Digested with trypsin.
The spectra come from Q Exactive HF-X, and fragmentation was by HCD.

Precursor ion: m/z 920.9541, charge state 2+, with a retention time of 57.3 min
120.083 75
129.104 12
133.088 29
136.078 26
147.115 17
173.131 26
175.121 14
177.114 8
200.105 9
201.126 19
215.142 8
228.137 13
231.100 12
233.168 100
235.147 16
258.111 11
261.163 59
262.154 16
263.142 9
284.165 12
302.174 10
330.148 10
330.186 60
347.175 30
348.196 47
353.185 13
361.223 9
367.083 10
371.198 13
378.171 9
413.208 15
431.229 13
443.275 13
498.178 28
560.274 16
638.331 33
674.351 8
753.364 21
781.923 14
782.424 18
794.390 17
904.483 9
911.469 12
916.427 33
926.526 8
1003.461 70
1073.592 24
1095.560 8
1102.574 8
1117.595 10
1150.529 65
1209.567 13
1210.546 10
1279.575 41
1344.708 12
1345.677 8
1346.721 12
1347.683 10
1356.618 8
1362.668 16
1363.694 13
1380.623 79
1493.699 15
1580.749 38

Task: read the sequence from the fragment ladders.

With a charge of 2+, the precursor at m/z 920.9541 amounts to 1839.894 Da as a neutral molecule.

y ladder, read from the C-terminal end, beginning with water plus a proton (19.018):
y1 175.121: +156.103 = R
y2 262.154: +87.033 = S
y3 361.223: +99.069 = V
y5 638.331: +277.108 = a gap (could be N + Y, in either order)
y6 753.364: +115.033 = D
y7 916.427: +163.063 = Y
y8 1003.461: +87.034 = S
y9 1150.529: +147.068 = F
y10 1279.575: +129.046 = E
y11 1380.623: +101.048 = T
y12 1493.699: +113.076 = L/I
y13 1580.749: +87.050 = S
Going from the last y ion to the whole peptide (MH+): 260.15 = a gap (could be F + L/I, in either order)

We read the b series from the N-terminus, starting from a proton (1.007):
b2 261.163: +260.156 = a gap (could be F + L/I, in either order)
b3 348.196: +87.033 = S

These steps get as far as [260.156]SLTEFSYD[277.108]VSR, leaving the gaps open. Read L as L or I.

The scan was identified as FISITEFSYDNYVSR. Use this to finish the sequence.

260.156: FI, 260.152 by calculation
277.108: NY, 277.106 by calculation
Whole peptide: calculated 1839.868 Da, measured 1839.894.

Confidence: 0.99
Annotation: F immonium = 120.083; Y immonium = 136.078; IS-CO internal = 173.131; y1 = 175.121; IS internal = 201.126; IT internal = 215.142; TE internal = 231.100; a2 = 233.168; YV-CO internal = 235.147; b2 = 261.163; y2 = 262.154; YV internal = 263.142; SIT-H2O internal = 284.165; SIT internal = 302.174; b3-H2O = 330.186; b3 = 348.196; y3 = 361.223; TEF internal = 378.171; b4-H2O = 443.275; y5 = 638.331; y6 = 753.364; y7 = 916.427; y8 = 1003.461; y9 = 1150.529; y10 = 1279.575; y11 = 1380.623; y12 = 1493.699; y13 = 1580.749